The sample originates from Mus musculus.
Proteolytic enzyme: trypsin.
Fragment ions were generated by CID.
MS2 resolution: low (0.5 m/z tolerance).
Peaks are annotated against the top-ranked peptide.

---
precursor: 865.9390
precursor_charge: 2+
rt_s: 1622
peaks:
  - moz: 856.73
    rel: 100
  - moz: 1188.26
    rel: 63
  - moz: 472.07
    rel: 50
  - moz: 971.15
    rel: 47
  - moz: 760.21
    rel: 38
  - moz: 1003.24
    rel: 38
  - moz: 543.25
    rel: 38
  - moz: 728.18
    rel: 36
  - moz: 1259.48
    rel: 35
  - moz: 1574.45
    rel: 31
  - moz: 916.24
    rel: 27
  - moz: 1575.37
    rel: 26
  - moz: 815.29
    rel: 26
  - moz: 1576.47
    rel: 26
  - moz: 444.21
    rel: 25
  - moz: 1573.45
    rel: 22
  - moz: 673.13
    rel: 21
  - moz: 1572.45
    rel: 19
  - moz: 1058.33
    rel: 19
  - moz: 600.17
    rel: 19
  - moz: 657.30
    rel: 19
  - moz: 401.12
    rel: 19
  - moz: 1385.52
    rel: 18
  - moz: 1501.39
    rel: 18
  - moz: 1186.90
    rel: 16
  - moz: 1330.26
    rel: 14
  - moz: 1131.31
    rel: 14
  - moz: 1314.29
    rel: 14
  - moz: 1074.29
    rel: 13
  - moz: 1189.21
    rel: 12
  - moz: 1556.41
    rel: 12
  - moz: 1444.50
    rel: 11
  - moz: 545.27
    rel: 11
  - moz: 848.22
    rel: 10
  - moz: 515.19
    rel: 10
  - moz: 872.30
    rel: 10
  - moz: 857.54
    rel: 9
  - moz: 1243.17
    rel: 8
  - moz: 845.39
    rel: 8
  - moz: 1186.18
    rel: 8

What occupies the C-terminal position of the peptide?
Arginine, i.e. R.

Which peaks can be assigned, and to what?
401.12 (b(3)) | 444.21 (a(4)) | 472.07 (b(4)) | 515.19 (a(5)) | 543.25 (b(5)) | 545.27 (y(7)) | 600.17 (b(6)) | 657.30 (b(7)) | 673.13 (y(9)) | 728.18 (b(8)) | 760.21 (y(10)) | 815.29 (b(9)) | 856.73 (parent-H2O^2) | 872.30 (b(10)) | 916.24 (y(12)) | 971.15 (b(11)) | 1003.24 (y(13)) | 1058.33 (b(12)) | 1074.29 (y(14)) | 1131.31 (y(15)) | 1188.26 (y(16)) | 1189.21 (y(16)+i) | 1259.48 (y(17)) | 1314.29 (b(16)) | 1330.26 (y(18)) | 1385.52 (b(17)) | 1444.50 (y(20)) | 1556.41 (b(20))

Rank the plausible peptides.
{"(tmt)-GGGAAGGASGVSGAGAAGGGR": "99%"}

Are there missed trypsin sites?
No missed cleavages.